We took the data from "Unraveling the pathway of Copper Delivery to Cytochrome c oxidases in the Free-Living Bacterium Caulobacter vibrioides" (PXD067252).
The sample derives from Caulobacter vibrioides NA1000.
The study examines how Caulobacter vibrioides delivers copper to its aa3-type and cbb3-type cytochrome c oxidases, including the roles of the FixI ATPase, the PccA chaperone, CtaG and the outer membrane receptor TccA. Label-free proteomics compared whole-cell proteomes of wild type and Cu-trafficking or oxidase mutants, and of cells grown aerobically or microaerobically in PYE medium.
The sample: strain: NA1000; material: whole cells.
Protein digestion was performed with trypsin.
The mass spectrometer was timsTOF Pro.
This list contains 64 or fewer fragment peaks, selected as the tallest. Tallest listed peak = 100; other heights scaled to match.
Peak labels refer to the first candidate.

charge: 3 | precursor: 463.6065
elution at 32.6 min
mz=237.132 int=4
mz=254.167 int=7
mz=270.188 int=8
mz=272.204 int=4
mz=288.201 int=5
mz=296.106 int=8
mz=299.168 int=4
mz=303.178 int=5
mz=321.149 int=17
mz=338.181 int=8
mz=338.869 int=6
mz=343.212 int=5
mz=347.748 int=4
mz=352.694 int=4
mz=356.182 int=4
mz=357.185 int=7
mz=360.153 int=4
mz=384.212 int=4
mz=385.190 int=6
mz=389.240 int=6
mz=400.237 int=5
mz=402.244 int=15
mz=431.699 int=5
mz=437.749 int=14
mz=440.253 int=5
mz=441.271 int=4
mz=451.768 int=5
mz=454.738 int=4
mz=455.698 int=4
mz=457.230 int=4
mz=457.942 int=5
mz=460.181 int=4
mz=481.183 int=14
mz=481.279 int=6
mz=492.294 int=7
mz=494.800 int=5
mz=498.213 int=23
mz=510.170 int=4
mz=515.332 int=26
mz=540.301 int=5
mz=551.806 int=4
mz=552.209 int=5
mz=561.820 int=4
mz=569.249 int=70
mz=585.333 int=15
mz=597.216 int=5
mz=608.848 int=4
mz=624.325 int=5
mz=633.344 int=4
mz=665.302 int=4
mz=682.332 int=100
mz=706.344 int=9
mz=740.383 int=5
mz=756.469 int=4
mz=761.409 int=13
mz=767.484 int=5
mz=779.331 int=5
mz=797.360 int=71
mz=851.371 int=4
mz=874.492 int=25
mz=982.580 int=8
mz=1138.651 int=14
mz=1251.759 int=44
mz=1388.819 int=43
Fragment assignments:
288.20 y2 +LR
402.24 y3 +N
515.33 y4 +L
756.47 y7 +AGL
982.58 y9 +PE
1138.65 y10 +R
1251.76 y11 +L
633.34 b5
352.69 b6(2+) +A
761.41 b7 +G
874.49 b8 +L
437.75 b8(2+)
389.24 b3-H2O
457.94 prec-NH3(3+)
1388.82 prec
ID: HLRPEAGLLNLR
Reliability: 0.99
Molecular formula: C61H105N21O16
Calculated mass: 1387.8048 Da
Error: -5.1 ppm
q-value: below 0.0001
From protein: 3-isopropylmalate dehydrogenase (leuB, Q9ABN3)
Location: 80-91
Precursor neutral mass: 1387.798 Da